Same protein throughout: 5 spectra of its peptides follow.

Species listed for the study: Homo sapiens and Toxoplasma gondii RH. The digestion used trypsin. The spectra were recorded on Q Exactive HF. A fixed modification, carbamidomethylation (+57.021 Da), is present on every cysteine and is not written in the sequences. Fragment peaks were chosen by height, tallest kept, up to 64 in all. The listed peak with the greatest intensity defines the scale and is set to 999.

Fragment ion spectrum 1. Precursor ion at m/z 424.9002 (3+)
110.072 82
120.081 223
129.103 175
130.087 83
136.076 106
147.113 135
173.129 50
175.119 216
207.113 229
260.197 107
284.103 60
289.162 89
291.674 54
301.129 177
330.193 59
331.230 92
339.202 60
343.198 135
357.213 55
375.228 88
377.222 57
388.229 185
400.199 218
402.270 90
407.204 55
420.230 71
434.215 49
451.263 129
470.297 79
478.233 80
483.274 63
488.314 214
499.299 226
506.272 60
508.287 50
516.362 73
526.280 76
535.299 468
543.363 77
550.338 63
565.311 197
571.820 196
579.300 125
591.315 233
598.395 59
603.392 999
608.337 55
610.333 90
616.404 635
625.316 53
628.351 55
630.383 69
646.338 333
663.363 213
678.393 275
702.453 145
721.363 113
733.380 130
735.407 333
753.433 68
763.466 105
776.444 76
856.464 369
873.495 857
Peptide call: VYHPLQFVNR (prob. 0.99)
Ion assignments:
110.072 82 imm(H)
120.081 223 imm(F)
129.103 175 ?
130.087 83 ?
136.076 106 imm(Y)
147.113 135 ?
173.129 50 ?
175.119 216 y(1)
207.113 229 ?
260.197 107 ?
284.103 60 ?
289.162 89 y(2)
291.674 54 ?
301.129 177 ?
330.193 59 ?
331.230 92 ?
339.202 60 PLQ internal
343.198 135 ?
357.213 55 ?
375.228 88 ?
377.222 57 ?
388.229 185 y(3)
400.199 218 b(3)
402.270 90 ?
407.204 55 ?
420.230 71 ?
434.215 49 ?
451.263 129 ?
470.297 79 ?
478.233 80 ?
483.274 63 ?
488.314 214 ?
499.299 226 ?
506.272 60 ?
508.287 50 ?
516.362 73 ?
526.280 76 ?
535.299 468 y(4)
543.363 77 ?
550.338 63 ?
565.311 197 ?
571.820 196 ?
579.300 125 ?
591.315 233 ?
598.395 59 ?
603.392 999 ?
608.337 55 ?
610.333 90 b(5)
616.404 635 ?
625.316 53 ?
628.351 55 ?
630.383 69 ?
646.338 333 y(5)-NH3
663.363 213 y(5)
678.393 275 ?
702.453 145 ?
721.363 113 b(6)-NH3
733.380 130 ?
735.407 333 ?
753.433 68 ?
763.466 105 ?
776.444 76 y(6)
856.464 369 y(7)-NH3
873.495 857 y(7)

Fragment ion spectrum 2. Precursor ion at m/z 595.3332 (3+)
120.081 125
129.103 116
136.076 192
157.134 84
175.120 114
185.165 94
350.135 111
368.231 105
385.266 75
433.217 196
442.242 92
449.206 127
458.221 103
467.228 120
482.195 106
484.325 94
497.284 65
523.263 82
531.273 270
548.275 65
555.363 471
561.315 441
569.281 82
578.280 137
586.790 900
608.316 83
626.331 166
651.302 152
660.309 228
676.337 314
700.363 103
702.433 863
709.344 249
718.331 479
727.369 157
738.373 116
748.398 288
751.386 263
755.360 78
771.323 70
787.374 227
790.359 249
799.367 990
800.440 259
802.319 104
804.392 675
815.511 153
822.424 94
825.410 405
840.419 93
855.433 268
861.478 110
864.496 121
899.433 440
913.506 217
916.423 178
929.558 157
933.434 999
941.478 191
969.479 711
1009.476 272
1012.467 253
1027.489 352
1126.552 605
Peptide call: RLDGPSTQNLFAVPLR (prob. 0.99)
Ion assignments:
120.081 125 imm(F)
129.103 116 ?
136.076 192 ?
157.134 84 ?
175.120 114 y(1)
185.165 94 ?
350.135 111 ?
368.231 105 y(3)-NH3
385.266 75 ?
433.217 196 ?
442.242 92 b(4)
449.206 127 ?
458.221 103 ?
467.228 120 ?
482.195 106 ?
484.325 94 y(4)
497.284 65 ?
523.263 82 ?
531.273 270 ?
548.275 65 ?
555.363 471 y(5)
561.315 441 ?
569.281 82 ?
578.280 137 ?
586.790 900 ?
608.316 83 b(6)-H2O
626.331 166 b(6)
651.302 152 ?
660.309 228 ?
676.337 314 ?
700.363 103 b(13)++
702.433 863 y(6)
709.344 249 ?
718.331 479 ?
727.369 157 b(7)
738.373 116 ?
748.398 288 ?
751.386 263 ?
755.360 78 ?
771.323 70 ?
787.374 227 ?
790.359 249 ?
799.367 990 ?
800.440 259 ?
802.319 104 ?
804.392 675 ?
815.511 153 y(7)
822.424 94 ?
825.410 405 ?
840.419 93 ?
855.433 268 b(8)
861.478 110 ?
864.496 121 ?
899.433 440 ?
913.506 217 ?
916.423 178 ?
929.558 157 y(8)
933.434 999 ?
941.478 191 a(9)
969.479 711 b(9)
1009.476 272 ?
1012.467 253 ?
1027.489 352 ?
1126.552 605 ?

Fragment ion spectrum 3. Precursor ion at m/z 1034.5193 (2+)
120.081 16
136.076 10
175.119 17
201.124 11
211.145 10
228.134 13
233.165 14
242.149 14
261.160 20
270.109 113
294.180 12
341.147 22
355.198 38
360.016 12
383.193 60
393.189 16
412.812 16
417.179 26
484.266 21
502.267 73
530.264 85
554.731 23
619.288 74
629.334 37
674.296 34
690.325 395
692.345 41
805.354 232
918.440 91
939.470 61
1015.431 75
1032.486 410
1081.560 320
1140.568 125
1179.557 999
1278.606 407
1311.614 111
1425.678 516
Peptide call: IFPGDIFVFNIDAPESMR (prob. 0.99)
Ion assignments:
120.081 16 imm(F)
136.076 10 ?
175.119 17 y(1)
201.124 11 ?
211.145 10 ?
228.134 13 NI internal
233.165 14 a(2)
242.149 14 ?
261.160 20 b(2)
270.109 113 PGD internal
294.180 12 ?
341.147 22 ?
355.198 38 ?
360.016 12 ?
383.193 60 PGDI internal
393.189 16 y(3)
412.812 16 ?
417.179 26 FPGD internal
484.266 21 ?
502.267 73 a(5)
530.264 85 b(5)
554.731 23 ?
619.288 74 y(5)
629.334 37 PGDIFV internal
674.296 34 ?
690.325 395 y(6)
692.345 41 ?
805.354 232 y(7)
918.440 91 y(8)
939.470 61 ?
1015.431 75 y(9)-NH3
1032.486 410 y(9)
1081.560 320 ?
1140.568 125 ?
1179.557 999 y(10)
1278.606 407 y(11)
1311.614 111 ?
1425.678 516 y(12)

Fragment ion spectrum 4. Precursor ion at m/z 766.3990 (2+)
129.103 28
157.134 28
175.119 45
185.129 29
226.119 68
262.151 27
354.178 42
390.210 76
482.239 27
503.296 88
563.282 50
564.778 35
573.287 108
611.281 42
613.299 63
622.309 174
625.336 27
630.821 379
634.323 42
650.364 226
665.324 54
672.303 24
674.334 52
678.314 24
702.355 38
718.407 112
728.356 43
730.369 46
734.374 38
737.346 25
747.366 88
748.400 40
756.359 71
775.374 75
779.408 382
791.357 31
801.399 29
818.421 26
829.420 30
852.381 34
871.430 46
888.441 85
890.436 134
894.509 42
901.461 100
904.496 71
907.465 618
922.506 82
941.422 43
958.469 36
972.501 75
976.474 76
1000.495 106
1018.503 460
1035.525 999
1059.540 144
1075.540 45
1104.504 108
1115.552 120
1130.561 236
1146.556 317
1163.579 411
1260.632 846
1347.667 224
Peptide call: ALSPQQQEFLQSR (prob. 0.99)
Ion assignments:
129.103 28 ?
157.134 28 a(2)
175.119 45 y(1)
185.129 29 b(2)
226.119 68 PQ internal
262.151 27 y(2)
354.178 42 PQQ internal
390.210 76 y(3)
482.239 27 PQQQ internal
503.296 88 y(4)
563.282 50 ?
564.778 35 ?
573.287 108 y(9)-H2O++
611.281 42 PQQQE internal
613.299 63 ?
622.309 174 y(10)-NH3++
625.336 27 b(6)
630.821 379 y(10)++
634.323 42 ?
650.364 226 y(5)
665.324 54 ?
672.303 24 ?
674.334 52 y(11)++
678.314 24 ?
702.355 38 ?
718.407 112 ?
728.356 43 ?
730.369 46 ?
734.374 38 ?
737.346 25 ?
747.366 88 ?
748.400 40 ?
756.359 71 ?
775.374 75 ?
779.408 382 y(6)
791.357 31 ?
801.399 29 ?
818.421 26 ?
829.420 30 ?
852.381 34 ?
871.430 46 ?
888.441 85 ?
890.436 134 y(7)-NH3
894.509 42 ?
901.461 100 ?
904.496 71 ?
907.465 618 y(7)
922.506 82 ?
941.422 43 ?
958.469 36 ?
972.501 75 ?
976.474 76 ?
1000.495 106 ?
1018.503 460 y(8)-NH3
1035.525 999 y(8)
1059.540 144 ?
1075.540 45 ?
1104.504 108 ?
1115.552 120 ?
1130.561 236 ?
1146.556 317 y(9)-NH3
1163.579 411 y(9)
1260.632 846 y(10)
1347.667 224 y(11)

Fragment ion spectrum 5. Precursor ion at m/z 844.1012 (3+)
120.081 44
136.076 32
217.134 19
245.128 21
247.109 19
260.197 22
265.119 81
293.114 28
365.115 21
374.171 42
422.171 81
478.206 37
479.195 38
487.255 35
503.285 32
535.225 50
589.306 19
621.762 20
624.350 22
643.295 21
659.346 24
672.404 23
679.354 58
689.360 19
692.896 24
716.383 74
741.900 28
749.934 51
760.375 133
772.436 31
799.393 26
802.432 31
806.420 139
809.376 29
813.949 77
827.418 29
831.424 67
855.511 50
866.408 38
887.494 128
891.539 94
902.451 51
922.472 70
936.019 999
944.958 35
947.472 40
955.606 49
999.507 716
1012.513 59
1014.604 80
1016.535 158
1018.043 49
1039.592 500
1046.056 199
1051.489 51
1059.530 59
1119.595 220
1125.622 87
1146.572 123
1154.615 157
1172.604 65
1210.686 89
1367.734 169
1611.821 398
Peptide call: EYFGYPFEILVRPSDTLNEIK (prob. 0.99)
Ion assignments:
120.081 44 imm(F)
136.076 32 imm(Y)
217.134 19 PF-CO internal
245.128 21 PF internal
247.109 19 ?
260.197 22 y(2)
265.119 81 a(2)
293.114 28 b(2)
365.115 21 ?
374.171 42 PFE internal
422.171 81 b(3)-H2O
478.206 37 ?
479.195 38 b(4)-H2O
487.255 35 PFEI internal
503.285 32 y(4)
535.225 50 ?
589.306 19 ?
621.762 20 ?
624.350 22 ?
643.295 21 ?
659.346 24 ?
672.404 23 ?
679.354 58 ?
689.360 19 ?
692.896 24 y(12)++
716.383 74 ?
741.900 28 ?
749.934 51 ?
760.375 133 ?
772.436 31 ?
799.393 26 ?
802.432 31 ?
806.420 139 b(13)++
809.376 29 ?
813.949 77 y(14)++
827.418 29 ?
831.424 67 ?
855.511 50 ?
866.408 38 ?
887.494 128 y(15)++
891.539 94 ?
902.451 51 y(8)-NH3
922.472 70 ?
936.019 999 y(16)++
944.958 35 ?
947.472 40 ?
955.606 49 ?
999.507 716 y(9)-NH3
1012.513 59 ?
1014.604 80 ?
1016.535 158 y(9)
1018.043 49 ?
1039.592 500 ?
1046.056 199 y(18)++
1051.489 51 ?
1059.530 59 ?
1119.595 220 y(19)++
1125.622 87 ?
1146.572 123 ?
1154.615 157 y(10)-H2O
1172.604 65 ?
1210.686 89 ?
1367.734 169 ?
1611.821 398 b(13)

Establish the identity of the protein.
Ubiquitin carboxyl-terminal hydrolase family 2 protein (BN1205_083190, V4ZIR0, Toxoplasma gondii).